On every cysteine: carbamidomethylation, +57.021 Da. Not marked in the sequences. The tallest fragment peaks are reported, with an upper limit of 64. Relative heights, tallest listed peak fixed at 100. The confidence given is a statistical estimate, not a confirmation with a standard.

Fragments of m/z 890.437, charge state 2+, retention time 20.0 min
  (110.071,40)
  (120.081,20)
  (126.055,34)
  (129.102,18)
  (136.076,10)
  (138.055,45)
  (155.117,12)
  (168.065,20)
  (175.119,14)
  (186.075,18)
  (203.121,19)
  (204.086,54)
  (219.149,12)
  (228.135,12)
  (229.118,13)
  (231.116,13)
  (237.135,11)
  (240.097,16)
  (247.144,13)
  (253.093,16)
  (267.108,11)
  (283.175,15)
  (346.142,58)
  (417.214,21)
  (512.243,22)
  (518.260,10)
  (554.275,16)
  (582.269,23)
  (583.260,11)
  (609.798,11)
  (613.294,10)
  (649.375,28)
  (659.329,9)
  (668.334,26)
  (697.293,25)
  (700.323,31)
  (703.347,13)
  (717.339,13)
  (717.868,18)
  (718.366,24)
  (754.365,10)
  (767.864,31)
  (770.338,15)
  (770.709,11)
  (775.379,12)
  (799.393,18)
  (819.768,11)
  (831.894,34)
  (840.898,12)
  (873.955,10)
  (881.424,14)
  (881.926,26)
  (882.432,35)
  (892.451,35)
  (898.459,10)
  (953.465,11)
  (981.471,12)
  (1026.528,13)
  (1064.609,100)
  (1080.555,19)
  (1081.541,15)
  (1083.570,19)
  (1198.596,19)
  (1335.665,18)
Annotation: 110.071 imm H, 203.121 a2, 228.135 y2-H2O, 229.118 y2-NH3, 231.116 b2, 237.135 internal-VH, 253.093 internal-HD, 267.108 internal-HE, 346.142 b3, 512.243 y4, 554.275 a5, 582.269 b5, 613.294 y5, 659.329 y12-H2O^2+, 668.334 y12^2+, 697.293 b6, 700.323 y6, 703.347 b13^2+, 717.868 y13^2+, 718.366 y13^2+ iso1, 767.864 b14^2+, 775.379 y14^2+, 799.393 y7, 831.894 b15^2+, 840.898 y15^2+, 881.424 prec-H2O^2+, 881.926 prec-NH3^2+, 882.432 prec-NH3^2+ iso1, 898.459 y8, 981.471 b9, 1080.555 b10, 1083.570 y10, 1198.596 y11, 1335.665 y12
Interpretation: VMDVHDGKVVSTHEQV
Confidence in the match: confident
Modified residues: none
Calculated monoisotopic mass: 1778.8621 Da
Explained intensity: 53%
Cleavages seen: 14 of 15
Protein's organism: Homo sapiens
Observed mass: 1778.859 Da

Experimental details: organism=Homo sapiens. Ion dissociation was performed by HCD.